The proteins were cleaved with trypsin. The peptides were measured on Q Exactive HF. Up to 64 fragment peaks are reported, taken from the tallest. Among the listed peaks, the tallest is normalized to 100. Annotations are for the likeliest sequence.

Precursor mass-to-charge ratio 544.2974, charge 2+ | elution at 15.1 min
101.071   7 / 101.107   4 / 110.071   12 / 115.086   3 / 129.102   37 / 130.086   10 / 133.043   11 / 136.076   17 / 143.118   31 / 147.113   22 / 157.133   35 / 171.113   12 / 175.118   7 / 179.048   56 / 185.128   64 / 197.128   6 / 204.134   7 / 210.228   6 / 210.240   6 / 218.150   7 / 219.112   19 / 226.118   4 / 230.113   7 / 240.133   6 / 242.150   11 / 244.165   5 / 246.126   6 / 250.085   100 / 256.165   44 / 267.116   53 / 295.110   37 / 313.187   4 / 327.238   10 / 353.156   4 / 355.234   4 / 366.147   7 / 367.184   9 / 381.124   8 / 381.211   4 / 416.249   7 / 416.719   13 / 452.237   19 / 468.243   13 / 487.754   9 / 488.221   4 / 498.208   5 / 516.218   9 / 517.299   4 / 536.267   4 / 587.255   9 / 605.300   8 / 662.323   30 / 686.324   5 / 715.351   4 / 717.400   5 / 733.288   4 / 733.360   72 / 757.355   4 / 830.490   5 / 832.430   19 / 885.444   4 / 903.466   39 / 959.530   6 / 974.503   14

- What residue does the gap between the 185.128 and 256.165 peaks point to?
  The two peaks differ by 71.037; this matches alanine (A), residue mass 71.037.

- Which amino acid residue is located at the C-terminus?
  Lysine, written K.

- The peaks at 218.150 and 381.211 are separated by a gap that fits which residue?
  Gap 163.061: tyrosine (Y), residue mass 163.063.

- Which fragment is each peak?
  immonium K 101.107, immonium H 110.071, y1-H2O 129.102, y1-NH3 130.086, immonium Y 136.076, AV-CO internal 143.118, y1 147.113, a2 157.133, AV internal 171.113, b2 185.128, y2 218.150, AAV internal 242.150, b3 256.165, AAVA internal 313.187, a4 327.238, AGHS internal 353.156, b4 355.234, y7++ 367.184, y3 381.211, y8++ 416.719, y9++ 452.237, y4 468.243, y10++ 487.754, y5 605.300, y6 662.323, y7-H2O 715.351, y7 733.360, y8 832.430, y9 903.466, y10 974.503

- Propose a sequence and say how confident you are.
  * LAAVAGHSYAK (confident)